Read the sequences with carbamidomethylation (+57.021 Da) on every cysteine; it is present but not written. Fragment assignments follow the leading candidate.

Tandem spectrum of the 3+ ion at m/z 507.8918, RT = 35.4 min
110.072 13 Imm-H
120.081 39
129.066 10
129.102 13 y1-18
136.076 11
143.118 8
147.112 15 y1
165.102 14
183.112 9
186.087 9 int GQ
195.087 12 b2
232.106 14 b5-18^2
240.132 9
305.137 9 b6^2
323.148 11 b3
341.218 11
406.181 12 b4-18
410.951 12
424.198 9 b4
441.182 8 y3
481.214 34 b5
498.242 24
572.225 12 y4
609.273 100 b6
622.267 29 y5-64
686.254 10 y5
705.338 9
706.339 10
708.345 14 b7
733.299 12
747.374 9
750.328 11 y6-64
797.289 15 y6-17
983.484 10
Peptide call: HGQTGQVQNMM[+15.9949]M[+15.9949]K (good, 85%) / HGQTGQVQNM[+15.9949]M[+15.9949]MK (speculative, 5%) / HGQTGQVQNM[+15.9949]MM[+15.9949]K (speculative, 5%)
The site of the modification is ambiguous.
Formula: C59H100N20O21S3
Explained intensity: 64%
Backbone bonds with an ion: 10 of 12
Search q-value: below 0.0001

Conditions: The enzyme used for digestion was trypsin. Instrument | Q Exactive.